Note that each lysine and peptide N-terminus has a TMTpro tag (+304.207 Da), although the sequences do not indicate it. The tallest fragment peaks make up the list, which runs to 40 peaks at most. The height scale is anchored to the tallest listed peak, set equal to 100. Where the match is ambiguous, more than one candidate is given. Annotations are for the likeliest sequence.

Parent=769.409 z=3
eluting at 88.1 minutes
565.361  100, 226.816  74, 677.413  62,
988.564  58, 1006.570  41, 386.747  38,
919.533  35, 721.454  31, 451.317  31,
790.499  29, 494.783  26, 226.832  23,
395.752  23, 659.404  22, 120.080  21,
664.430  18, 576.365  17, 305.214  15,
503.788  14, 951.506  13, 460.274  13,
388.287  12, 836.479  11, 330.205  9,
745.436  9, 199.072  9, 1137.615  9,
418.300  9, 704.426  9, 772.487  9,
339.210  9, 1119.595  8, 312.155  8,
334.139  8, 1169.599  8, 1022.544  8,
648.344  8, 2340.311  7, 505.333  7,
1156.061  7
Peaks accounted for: 451.317 y1 +K; 565.361 y2 +N; 664.430 y3 +V; 721.454 y4 +G; 836.479 y5 +D; 951.506 y6 +D; 1022.544 y7 +A; 1169.599 y8 +F; 418.300 b1 +L; 505.333 b2 +S; 576.365 b3 +A; 677.413 b4 +T; 790.499 b5 +L; 919.533 b6 +E; 1006.570 b7 +S; 1137.615 b8 +M; 704.426 y4-NH3; 659.404 b4-H2O; 772.487 b5-H2O; 988.564 b7-H2O; 1119.595 b8-H2O; 334.139 internal-FAD; 120.080 Imm-F; 305.214 intact tag
Putative IDs:
* LSATLESMFADDGVNK | 0.99
Modifications: only the fixed ones
Calculated mass: 2305.2121 Da
Share of listed intensity explained: 67%
Bonds covered: 15 of 15
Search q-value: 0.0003
Precursor neutral mass: 2305.205 Da

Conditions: Protein cleavage by trypsin. Measurements were performed with Orbitrap Fusion Lumos as the instrument.